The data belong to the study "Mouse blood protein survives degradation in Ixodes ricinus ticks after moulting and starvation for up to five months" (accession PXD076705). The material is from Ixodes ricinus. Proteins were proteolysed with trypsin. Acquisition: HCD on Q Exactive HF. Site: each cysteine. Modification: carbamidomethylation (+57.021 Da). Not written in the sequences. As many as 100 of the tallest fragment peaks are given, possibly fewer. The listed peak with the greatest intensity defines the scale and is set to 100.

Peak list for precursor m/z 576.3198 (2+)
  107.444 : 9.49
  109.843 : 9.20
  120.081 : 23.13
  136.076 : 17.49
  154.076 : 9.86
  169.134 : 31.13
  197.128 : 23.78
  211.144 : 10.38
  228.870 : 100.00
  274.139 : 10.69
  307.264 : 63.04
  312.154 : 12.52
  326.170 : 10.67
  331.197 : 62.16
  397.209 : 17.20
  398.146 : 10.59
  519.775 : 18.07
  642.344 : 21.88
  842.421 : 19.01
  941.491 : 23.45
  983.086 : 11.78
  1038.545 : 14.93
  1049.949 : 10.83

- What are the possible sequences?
  IPVEAPVDPSK - 99%

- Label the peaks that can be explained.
  331.197 is y3; 941.491 is y9; 642.344 is y6; 842.421 is y8; 519.775 is y10²⁺; 397.209 is int PVEA; 1038.545 is y10; 312.154 is int PVD; 326.170 is int PVE; 211.144 is b2